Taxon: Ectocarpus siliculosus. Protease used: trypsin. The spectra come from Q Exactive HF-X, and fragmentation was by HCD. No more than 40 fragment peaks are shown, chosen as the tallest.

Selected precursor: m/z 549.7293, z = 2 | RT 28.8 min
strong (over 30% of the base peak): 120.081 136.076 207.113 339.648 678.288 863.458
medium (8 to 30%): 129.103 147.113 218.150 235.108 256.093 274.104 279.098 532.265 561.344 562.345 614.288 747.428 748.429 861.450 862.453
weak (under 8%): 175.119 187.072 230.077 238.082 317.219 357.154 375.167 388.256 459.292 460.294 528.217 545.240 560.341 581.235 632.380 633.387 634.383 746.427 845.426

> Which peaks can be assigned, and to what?
- 120.081: imm. F
- 175.119: y1+
- 187.072: b2+
- 256.093: b3-H2O+
- 274.104: b3+
- 339.648: y6++
- 581.235: y5+
- 614.288: y6-CH4SO+
- 678.288: y6+

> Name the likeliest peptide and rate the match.
EGSFPGDM(ox)SR
Confidence: firm
Next best: none found

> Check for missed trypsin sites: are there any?
No, none.

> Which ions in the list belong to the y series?
y1, y5 and y6.

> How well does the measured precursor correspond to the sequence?
Against the calculated m/z of 549.7297, the error is -0.7 ppm.